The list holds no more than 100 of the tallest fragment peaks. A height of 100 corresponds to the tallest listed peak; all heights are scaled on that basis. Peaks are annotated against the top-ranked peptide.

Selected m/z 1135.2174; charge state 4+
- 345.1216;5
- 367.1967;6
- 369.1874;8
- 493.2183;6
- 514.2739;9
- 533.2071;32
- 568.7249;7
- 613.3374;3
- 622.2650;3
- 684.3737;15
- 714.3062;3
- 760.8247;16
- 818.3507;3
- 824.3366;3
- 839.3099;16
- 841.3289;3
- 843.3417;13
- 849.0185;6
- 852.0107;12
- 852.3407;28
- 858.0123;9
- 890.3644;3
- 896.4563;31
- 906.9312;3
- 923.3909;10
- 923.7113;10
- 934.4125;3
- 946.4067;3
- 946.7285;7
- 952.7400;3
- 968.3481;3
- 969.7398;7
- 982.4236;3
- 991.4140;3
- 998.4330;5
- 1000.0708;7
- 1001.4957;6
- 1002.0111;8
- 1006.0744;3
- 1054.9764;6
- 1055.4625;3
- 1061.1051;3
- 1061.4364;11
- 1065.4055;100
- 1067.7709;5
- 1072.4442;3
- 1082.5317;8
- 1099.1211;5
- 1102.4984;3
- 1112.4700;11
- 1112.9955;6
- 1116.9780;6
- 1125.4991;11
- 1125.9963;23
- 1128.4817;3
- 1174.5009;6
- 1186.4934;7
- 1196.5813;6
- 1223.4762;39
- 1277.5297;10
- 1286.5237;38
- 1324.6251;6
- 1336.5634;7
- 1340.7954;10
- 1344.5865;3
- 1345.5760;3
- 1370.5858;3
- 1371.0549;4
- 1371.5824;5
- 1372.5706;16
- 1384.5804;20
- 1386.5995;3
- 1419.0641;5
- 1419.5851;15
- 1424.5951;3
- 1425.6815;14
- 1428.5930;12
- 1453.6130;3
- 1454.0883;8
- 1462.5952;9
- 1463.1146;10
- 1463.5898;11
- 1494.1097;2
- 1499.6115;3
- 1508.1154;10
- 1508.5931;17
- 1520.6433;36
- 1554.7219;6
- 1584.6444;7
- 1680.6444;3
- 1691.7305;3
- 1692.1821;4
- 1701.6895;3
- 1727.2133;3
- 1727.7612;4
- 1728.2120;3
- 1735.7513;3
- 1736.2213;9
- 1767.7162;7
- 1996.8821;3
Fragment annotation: 493.2183 (y(4)) | 622.2650 (y(5)) | 839.3099 (y(7)) | 968.3481 (y(8)) | 1065.4055 (y(9)) | 533.2071 (y(9)++) | 568.7249 (y(10)++) | 1223.4762 (y(11)) | 1336.5634 (y(12)) | 1520.6433 (y(14)) | 760.8247 (y(14)++) | 1767.7162 (y(16)) | 982.4236 (y(18)++) | 1453.6130 (b(12)) | 998.4330 (b(16)++) | 1701.6895 (b(29)++) | 1728.2120 (b(30)-H2O++) | 345.1216 (internal-SC[+57.0215]P)
Rank 1: [+43.0058]-PDFC[+57.0215]PLQC[+57.0215]PAHSHYELC[+57.0215]GDSC[+57.0215]PVSC[+57.0215]PSLSAPEGC[+57.0215]ESAC[+57.0215]R
Chance of being right: 90%
Mods: carbamylation on the N-terminus, carbamidomethylation on C4, carbamidomethylation on C8, carbamidomethylation on C17, carbamidomethylation on C21, carbamidomethylation on C25, carbamidomethylation on C34 and carbamidomethylation on C38; Formula: C184H277N55O66S7; Precursor mass error: +7.7 ppm; Share of listed intensity explained: 32%; Bond coverage: 13 of 38; Precursor neutral mass: 4536.840 Da; Order not fixed by the main ion series: P1-S12, H13-L16, C17-C21, P22-V23, S24-C25, P26-S27, G33-C34, S36-R39

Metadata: Source organism: Homo sapiens. Conditions of this sample: material: colon mucosal biopsy (sigmoid colon); clinical group: healthy; treatment: snap frozen; time: 0 min before stabilization; method: label-free nanoLC-MS/MS, Q Exactive Plus, positive HCD. The proteins underwent trypsin digestion. Fragmentation = HCD.